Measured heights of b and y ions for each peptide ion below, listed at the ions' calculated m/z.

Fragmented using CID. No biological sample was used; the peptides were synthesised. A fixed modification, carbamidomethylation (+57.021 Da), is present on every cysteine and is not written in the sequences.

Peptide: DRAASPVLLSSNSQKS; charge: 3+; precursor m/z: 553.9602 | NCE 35
172.090 3 b3^2+
225.121 14 y4^2+
234.145 147 y2
251.124 34 b5^2+
272.135 55 b2
282.143 13 y5^2+
299.651 61 b6^2+
343.172 48 b3
349.185 61 b7^2+
362.203 62 y3
369.175 69 y7^2+
405.727 695 b8^2+
414.210 133 b4
425.717 221 y8^2+
449.235 171 y4
462.269 999 b9^2+
482.259 163 y9^2+
501.242 619 b5
505.785 495 b10^2+
531.793 725 y10^2+
549.301 1 b11^2+
563.278 145 y5
580.320 31 y11^2+
598.294 73 b6
606.323 149 b12^2+
649.839 101 b13^2+
650.310 381 y6
659.354 118 y13^2+
697.363 384 b7
713.868 421 b14^2+
737.342 537 y7
777.915 723 b15^2+
810.447 423 b8
850.427 149 y8
923.531 84 b9
963.511 29 y9
1010.563 17 b10
1062.579 1 y10
1097.595 3 b11
1211.638 2 b12

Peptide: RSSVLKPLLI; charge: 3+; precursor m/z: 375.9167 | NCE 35
132.102 56 y1
166.090 3 b3^2+
215.624 2 b4^2+
244.140 3 b2
245.186 9 y2
272.166 3 b5^2+
292.213 1 y5^2+
331.172 12 b3
336.214 2 b6^2+
348.755 10 y6^2+
358.270 13 y3
398.289 1 y7^2+
430.241 20 b4
441.282 47 b8^2+
441.805 20 y8^2+
455.323 5 y4
497.824 999 b9^2+
543.325 40 b5
583.418 8 y5
671.420 1 b6
696.502 7 y6
881.557 1 b8
882.602 1 y8

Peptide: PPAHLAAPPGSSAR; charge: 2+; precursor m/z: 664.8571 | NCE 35
195.113 21 b2
246.156 11 y2
266.150 74 b3
333.188 12 y3
336.177 5 y7^2+
378.214 13 b8^2+
403.209 235 b4
407.214 5 y9^2+
420.220 25 y4
455.251 15 b10^2+
477.242 53 y5
516.293 315 b5
532.286 160 y11^2+
542.283 50 b12^2+
567.804 120 y12^2+
574.294 64 y6
577.801 17 b13^2+
587.330 318 b6
616.331 259 y13^2+
658.367 455 b7
671.347 881 y7
742.384 591 y8
755.420 53 b8
813.421 999 y9
852.473 6 b9
909.494 34 b10
926.505 440 y10
996.526 16 b11
1063.564 135 y11
1083.558 22 b12
1134.601 132 y12
1154.595 65 b13
1231.654 20 y13

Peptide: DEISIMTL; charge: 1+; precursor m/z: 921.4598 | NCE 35
358.161 82 b3
364.190 9 y3
445.193 56 b4
477.274 54 y4
558.277 428 b5
564.306 87 y5
677.390 393 y6
689.317 572 b6
790.365 999 b7
806.433 2 y7

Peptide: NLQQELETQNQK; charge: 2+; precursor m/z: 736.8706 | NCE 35
228.134 35 b2
275.171 54 y2
356.193 300 b3
374.185 14 y6^2+
389.214 404 y3
484.251 148 b4
495.249 49 y8^2+
517.273 246 y4
559.278 20 y9^2+
613.294 253 b5
618.321 999 y5
623.307 445 y10^2+
679.849 214 y11^2+
726.378 238 b6
747.363 585 y6
855.421 445 b7
860.447 567 y7
956.468 212 b8
989.490 547 y8
1084.527 267 b9
1117.548 528 y9
1198.570 95 b10
1245.607 107 y10
1326.628 137 b11
1358.691 2 y11

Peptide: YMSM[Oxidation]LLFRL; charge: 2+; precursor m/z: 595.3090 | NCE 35
288.203 184 y2
295.111 55 b2
331.223 4 y5^2+
382.143 24 b3
435.271 235 y3
448.257 33 y7^2+
513.777 75 y8^2+
529.179 259 b4
529.762 999 b8^2+
548.355 175 y4
642.263 44 b5
661.440 141 y5
755.347 52 b6
808.475 23 y6
895.507 278 y7
902.415 126 b7
1026.547 6 y8
1058.516 50 b8

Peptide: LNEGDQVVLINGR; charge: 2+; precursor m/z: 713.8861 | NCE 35
228.134 42 b2
232.140 47 y2
336.214 1 y6^2+
346.183 518 y3
357.177 58 b3
414.198 15 b4
459.267 535 y4
507.291 2 y9^2+
529.225 194 b5
572.352 999 y5
600.323 98 y11^2+
657.284 143 b6
657.344 143 y12^2+
671.420 749 y6
756.352 169 b7
770.488 258 y7
855.421 200 b8
898.547 180 y8
968.505 187 b9
1013.574 82 y9
1070.595 232 y10
1081.589 313 b10
1195.632 50 b11
1199.638 169 y11
1252.653 9 b12
1313.681 6 y12

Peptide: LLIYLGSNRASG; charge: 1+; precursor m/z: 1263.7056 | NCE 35
390.210 77 y4
503.323 139 b4
504.252 64 y5
591.284 47 y6
616.407 80 b5
648.306 126 y7
673.428 40 b6
760.460 40 b7
761.390 142 y8
874.503 29 b8
924.453 163 y9
1030.604 999 b9
1037.537 135 y10
1101.641 160 b10
1150.621 46 y11
1188.674 286 b11

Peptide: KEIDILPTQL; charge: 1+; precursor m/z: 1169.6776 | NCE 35
361.208 5 y3
371.229 78 b3
458.261 177 y4
486.256 78 b4
571.345 148 y5
599.340 164 b5
684.429 160 y6
712.424 999 b6
799.456 8 y7
809.477 32 b7
910.524 98 b8
912.540 13 y8
1038.583 371 b9
1041.583 6 y9

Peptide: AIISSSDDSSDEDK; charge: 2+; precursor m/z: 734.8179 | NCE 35
262.140 35 y2
298.213 107 b3
385.245 95 b4
391.182 30 y3
472.277 25 b5
506.209 51 y4
542.699 10 y10^2+
559.309 39 b6
586.215 21 y11^2+
593.241 81 y5
642.757 999 y12^2+
674.336 51 b7
680.273 94 y6
699.299 36 y13^2+
789.362 61 b8
795.300 103 y7
876.395 43 b9
910.327 232 y8
963.427 27 b10
997.359 381 y9
1078.453 37 b11
1084.391 368 y10
1171.423 742 y11
1207.496 57 b12
1284.507 228 y12
1322.523 43 b13

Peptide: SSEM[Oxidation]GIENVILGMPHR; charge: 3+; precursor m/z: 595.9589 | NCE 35
175.071 107 b2
175.119 107 y1
205.119 32 y3^2+
270.639 33 y4^2+
299.150 66 y5^2+
304.114 68 b3
312.178 83 y2
355.692 279 y6^2+
409.231 961 y3
412.234 261 y7^2+
451.149 176 b4
508.171 188 b5
518.790 166 y9^2+
540.271 370 y4
583.311 441 y10^2+
597.293 29 y5
621.255 150 b6
668.364 999 y12^2+
710.377 835 y6
741.881 859 y13^2+
750.297 85 b7
806.379 859 b15^2+
806.403 859 y14^2+
823.461 280 y7
849.919 84 y15^2+
864.340 266 b8
922.529 33 y8
963.409 624 b9
1036.572 35 y9
1076.493 241 b10
1165.615 9 y10
1189.577 10 b11
1246.598 50 b12
1377.639 21 b13

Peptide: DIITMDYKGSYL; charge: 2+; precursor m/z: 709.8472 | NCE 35
229.118 203 b2
295.165 160 y2
342.202 212 b3
382.197 19 y3
423.206 14 y7^2+
439.219 75 y4
443.250 243 b4
490.742 2 b8^2+
519.252 3 b9^2+
539.250 47 y9^2+
562.768 36 b10^2+
567.314 166 y5
574.291 138 b5
595.792 639 y10^2+
644.300 844 b11^2+
652.334 61 y11^2+
689.317 215 b6
730.377 230 y6
845.404 594 y7
852.381 136 b7
976.444 459 y8
980.476 179 b8
1037.497 45 b9
1077.492 999 y9
1124.529 454 b10
1190.576 214 y10
1287.593 161 b11

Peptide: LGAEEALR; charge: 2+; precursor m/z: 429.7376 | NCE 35
171.113 360 b2
175.119 196 y1
242.150 365 b3
288.203 201 y2
309.166 24 y5^2+
344.685 220 y6^2+
359.240 384 y3
371.193 258 b4
373.196 98 y7^2+
488.283 722 y4
500.235 92 b5
571.272 72 b6
617.325 999 y5
684.356 116 b7
688.362 813 y6
745.384 890 y7

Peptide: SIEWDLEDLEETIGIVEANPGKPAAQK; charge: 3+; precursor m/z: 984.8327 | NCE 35
330.166 40 b3
346.208 4 y3
350.211 1 y7^2+
398.737 5 y8^2+
417.246 2 y4
455.759 6 y9^2+
491.277 11 y10^2+
514.298 15 y5
516.245 46 b4
555.799 9 y11^2+
631.272 65 b5
642.393 5 y6
661.875 6 y13^2+
699.415 19 y7
744.356 51 b6
796.468 16 y8
873.399 52 b7
910.510 17 y9
988.426 3 b8
1101.510 33 b9
1110.590 6 y11
1209.659 18 y12
1220.100 999 b22^2+
1230.552 25 b10
1268.626 3 b23^2+
1304.145 34 b24^2+
1322.743 3 y13
1339.663 13 b25^2+
1359.595 15 b11
1379.764 4 y14
1403.693 9 b26^2+
1460.643 4 b12
1573.727 2 b13
1593.896 2 y16
1630.748 3 b14
1722.938 2 y17
1743.832 2 b15
1842.901 1 b16